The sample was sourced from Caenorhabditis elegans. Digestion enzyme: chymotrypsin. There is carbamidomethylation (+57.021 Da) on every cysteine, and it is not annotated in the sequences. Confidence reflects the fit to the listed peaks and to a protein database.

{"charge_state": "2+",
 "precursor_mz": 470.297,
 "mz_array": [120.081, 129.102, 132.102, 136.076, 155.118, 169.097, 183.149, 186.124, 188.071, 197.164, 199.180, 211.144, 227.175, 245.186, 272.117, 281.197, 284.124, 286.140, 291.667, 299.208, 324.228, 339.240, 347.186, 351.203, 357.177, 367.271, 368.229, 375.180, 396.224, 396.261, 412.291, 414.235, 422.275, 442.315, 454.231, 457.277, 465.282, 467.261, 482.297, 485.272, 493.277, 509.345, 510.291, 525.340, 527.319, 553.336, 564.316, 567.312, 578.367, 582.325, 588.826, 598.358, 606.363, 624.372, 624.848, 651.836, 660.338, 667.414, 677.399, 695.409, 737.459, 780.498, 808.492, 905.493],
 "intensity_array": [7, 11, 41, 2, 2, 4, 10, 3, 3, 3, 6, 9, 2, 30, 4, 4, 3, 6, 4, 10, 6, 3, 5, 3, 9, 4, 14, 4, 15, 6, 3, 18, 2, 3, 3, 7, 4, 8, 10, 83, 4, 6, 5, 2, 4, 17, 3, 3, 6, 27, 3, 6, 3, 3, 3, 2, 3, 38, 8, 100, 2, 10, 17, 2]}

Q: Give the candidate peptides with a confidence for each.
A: KGIDAPILL
Estimated probability: 0.99
Alternatives: none

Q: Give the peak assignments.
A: 132.102 (y1 +L), 245.186 (y2 +L), 186.124 (b2 +KG), 299.208 (b3 +I), 414.235 (b4 +D), 485.272 (b5 +A), 582.325 (b6 +P), 291.667 (b6²⁺), 695.409 (b7 +I), 808.492 (b8 +L), 227.175 (y2-H2O), 169.097 (b2-NH3), 281.197 (b3-H2O), 396.224 (b4-H2O), 467.261 (b5-H2O), 564.316 (b6-H2O), 677.399 (b7-H2O), 457.277 (a5), 667.414 (a7), 780.498 (a8), 183.149 (internal PI-CO), 211.144 (internal PI), 284.124 (internal DAP), 286.140 (internal GID), 324.228 (internal PIL), 357.177 (internal GIDA)

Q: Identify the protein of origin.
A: Intramembrane protease 2 (imp-2, P49049), residues 321 to 329.